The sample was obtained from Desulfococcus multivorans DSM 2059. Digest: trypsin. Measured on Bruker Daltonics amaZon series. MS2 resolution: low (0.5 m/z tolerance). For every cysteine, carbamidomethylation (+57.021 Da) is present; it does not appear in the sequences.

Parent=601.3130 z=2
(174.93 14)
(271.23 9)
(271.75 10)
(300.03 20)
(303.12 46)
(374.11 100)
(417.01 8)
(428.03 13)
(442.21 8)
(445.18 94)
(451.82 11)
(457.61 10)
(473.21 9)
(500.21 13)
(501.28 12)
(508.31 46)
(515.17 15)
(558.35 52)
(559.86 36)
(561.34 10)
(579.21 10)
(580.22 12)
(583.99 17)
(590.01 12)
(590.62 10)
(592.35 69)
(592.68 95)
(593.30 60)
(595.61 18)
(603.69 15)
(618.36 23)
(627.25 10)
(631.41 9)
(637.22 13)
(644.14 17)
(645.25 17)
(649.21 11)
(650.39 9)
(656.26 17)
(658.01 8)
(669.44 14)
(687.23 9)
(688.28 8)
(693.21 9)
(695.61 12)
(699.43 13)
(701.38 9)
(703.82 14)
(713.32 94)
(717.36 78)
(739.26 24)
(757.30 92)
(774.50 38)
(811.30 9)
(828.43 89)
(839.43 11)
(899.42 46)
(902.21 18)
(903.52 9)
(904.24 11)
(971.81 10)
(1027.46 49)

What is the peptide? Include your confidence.
DAIQSEIAAQR 0.99

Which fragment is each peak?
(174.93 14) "y(1)"
(271.23 9) "?"
(271.75 10) "?"
(300.03 20) "b(3)"
(303.12 46) "y(2)"
(374.11 100) "y(3)"
(417.01 8) "?"
(428.03 13) "b(4)"
(442.21 8) "?"
(445.18 94) "y(4)"
(451.82 11) "y(8)(2+)"
(457.61 10) "?"
(473.21 9) "?"
(500.21 13) "?"
(501.28 12) "?"
(508.31 46) "y(9)(2+)"
(515.17 15) "b(5)"
(558.35 52) "y(5)"
(559.86 36) "?"
(561.34 10) "?"
(579.21 10) "?"
(580.22 12) "?"
(583.99 17) "?"
(590.01 12) "?"
(590.62 10) "?"
(592.35 69) "?"
(592.68 95) "precursor-H2O(2+)"
(593.30 60) "?"
(595.61 18) "?"
(603.69 15) "?"
(618.36 23) "?"
(627.25 10) "b(6)-NH3"
(631.41 9) "?"
(637.22 13) "?"
(644.14 17) "b(6)"
(645.25 17) "?"
(649.21 11) "?"
(650.39 9) "?"
(656.26 17) "?"
(658.01 8) "?"
(669.44 14) "?"
(687.23 9) "y(6)"
(688.28 8) "?"
(693.21 9) "?"
(695.61 12) "?"
(699.43 13) "?"
(701.38 9) "?"
(703.82 14) "?"
(713.32 94) "?"
(717.36 78) "?"
(739.26 24) "b(7)-H2O"
(757.30 92) "b(7)"
(774.50 38) "y(7)"
(811.30 9) "b(8)-NH3"
(828.43 89) "b(8)"
(839.43 11) "?"
(899.42 46) "b(9)"
(902.21 18) "y(8)"
(903.52 9) "?"
(904.24 11) "?"
(971.81 10) "?"
(1027.46 49) "b(10)"